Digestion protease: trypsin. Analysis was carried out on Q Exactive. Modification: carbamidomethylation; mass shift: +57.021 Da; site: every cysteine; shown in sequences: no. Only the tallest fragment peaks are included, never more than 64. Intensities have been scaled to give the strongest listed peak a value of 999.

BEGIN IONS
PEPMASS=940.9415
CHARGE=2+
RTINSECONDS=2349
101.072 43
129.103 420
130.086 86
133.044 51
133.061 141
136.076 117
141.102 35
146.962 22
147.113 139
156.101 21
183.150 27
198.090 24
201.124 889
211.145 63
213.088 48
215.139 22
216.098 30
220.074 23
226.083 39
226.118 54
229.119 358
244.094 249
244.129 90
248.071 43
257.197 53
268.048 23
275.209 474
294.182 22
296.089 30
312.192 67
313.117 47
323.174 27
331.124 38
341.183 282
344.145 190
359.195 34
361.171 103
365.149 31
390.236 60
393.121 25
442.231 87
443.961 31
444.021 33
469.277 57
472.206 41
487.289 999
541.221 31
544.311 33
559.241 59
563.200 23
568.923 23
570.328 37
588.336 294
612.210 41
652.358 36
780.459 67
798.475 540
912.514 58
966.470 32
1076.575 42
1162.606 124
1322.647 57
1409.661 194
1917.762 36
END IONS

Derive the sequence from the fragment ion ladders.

The precursor's neutral mass is 1879.868 Da, given m/z 940.9415 and charge 2+.

The y series goes from the C-terminus, and its starting value is water plus a proton (19.018):
y1 147.113: +128.095 = K
y2 275.209: +128.096 = K
y3 390.236: +115.027 = D
y4 487.289: +97.053 = P
y5 588.336: +101.047 = T
y7 798.475: +210.139 = a gap (could be L/I + P, in either order)
y8 912.514: +114.039 = N
y10 1162.606: +250.092 = a gap (could be S + Y, in either order)
y11 1322.647: +160.041 = C(+57.02)
y12 1409.661: +87.014 = S
The whole peptide (MH+) lies 471.21 above the last y ion, matching a gap that this step does not resolve

The b-ion series, read from the N-terminus, with a start of 1.007 (one proton):
b2 229.119: +228.112 = a gap (could be D + L/I, or E + V, or M + P, in either order)
b3 344.145: +115.026 = D
b4 472.206: +128.061 = Q
b5 559.241: +87.035 = S

Combined: [gap 228.112]DQSC[gap 250.092]N[gap 210.139]TPDKK. These steps give only the mass of each gap.

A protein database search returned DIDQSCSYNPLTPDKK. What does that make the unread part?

- DI: calculated 228.111, observed 228.112
- SY: calculated 250.095, observed 250.092
- PL: calculated 210.137, observed 210.139
The whole peptide comes to 1879.862 Da, against 1879.868 measured.

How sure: high, 99%
Labelled peaks:
| m/z | ion |
|---|---|
| 101.07 | Imm-Q |
| 129.10 | y1-H2O |
| 130.09 | y1-NH3 |
| 133.04 | Imm-C(cam) |
| 136.08 | Imm-Y |
| 147.11 | y1 |
| 183.15 | internal PL-CO |
| 198.09 | internal QS-H2O |
| 201.12 | a2 |
| 211.15 | internal PL |
| 213.09 | internal PD |
| 215.14 | internal LT |
| 216.10 | internal QS |
| 220.07 | internal SC-CO |
| 229.12 | b2 |
| 244.09 | internal DQ |
| 244.13 | internal DK |
| 248.07 | internal SC |
| 257.20 | y2-H2O |
| 275.21 | y2 |
| 294.18 | internal PLT-H2O |
| 312.19 | internal PLT |
| 313.12 | internal DQS-H2O |
| 331.12 | internal DQS |
| 341.18 | internal PDK |
| 344.15 | b3 |
| 365.15 | internal SYN |
| 390.24 | y3 |
| 442.23 | internal TPDK |
| 469.28 | y4-H2O |
| 472.21 | b4 |
| 487.29 | y4 |
| 541.22 | b5-H2O |
| 559.24 | b5 |
| 570.33 | y5-H2O |
| 588.34 | y5 |
| 780.46 | y7-H2O |
| 798.48 | y7 |
| 912.51 | y8 |
| 1162.61 | y10 |
| 1322.65 | y11 |
| 1409.66 | y12 |